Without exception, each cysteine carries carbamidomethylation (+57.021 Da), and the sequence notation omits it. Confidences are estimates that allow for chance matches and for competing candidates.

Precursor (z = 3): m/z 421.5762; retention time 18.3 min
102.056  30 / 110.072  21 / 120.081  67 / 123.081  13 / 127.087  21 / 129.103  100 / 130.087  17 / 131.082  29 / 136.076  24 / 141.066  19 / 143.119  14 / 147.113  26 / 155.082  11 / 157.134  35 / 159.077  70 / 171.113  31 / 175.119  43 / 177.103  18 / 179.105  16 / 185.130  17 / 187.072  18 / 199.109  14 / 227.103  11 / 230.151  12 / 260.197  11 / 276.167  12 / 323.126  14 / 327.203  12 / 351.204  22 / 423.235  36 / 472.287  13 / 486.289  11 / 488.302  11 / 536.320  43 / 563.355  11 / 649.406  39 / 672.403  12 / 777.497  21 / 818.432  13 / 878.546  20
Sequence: TGEPTKLLFTR 0.99
Mods: none | Elemental formula: C57H95N15O17 | Matched intensity: 55% | Cleavages seen: 9 of 10 | Protein's organism: Nitrospira moscoviensis | Stretches of unproven order: T1-G2
Peaks accounted for: 102.056 imm(E) | 120.081 imm(F) | 131.082 a2 | 141.066 b2-H2O | 159.077 b2 | 171.113 int(PT-CO) | 175.119 y1 | 187.072 int(GE) | 199.109 int(PT) | 227.103 int(EP) | 230.151 int(TK) | 276.167 y2 | 327.203 int(PTK) | 423.235 y3 | 488.302 y8²⁺ | 536.320 y4 | 649.406 y5 | 777.497 y6 | 878.546 y7

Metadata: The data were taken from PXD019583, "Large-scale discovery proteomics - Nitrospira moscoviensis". Sample organism: Nitrospira moscoviensis. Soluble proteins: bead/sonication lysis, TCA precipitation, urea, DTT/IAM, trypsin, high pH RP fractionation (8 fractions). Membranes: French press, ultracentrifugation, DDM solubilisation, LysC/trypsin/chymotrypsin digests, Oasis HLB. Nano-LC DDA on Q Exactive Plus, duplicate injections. Recorded for this sample: strain: M-1; genome: NZ_CP011801.1; material: cells; medium: NOB mineral salts medium with nitrite; setting: membrane bioreactor, steady state; extract: membrane protein fraction (DDM solubilised). Digestion enzyme: trypsin.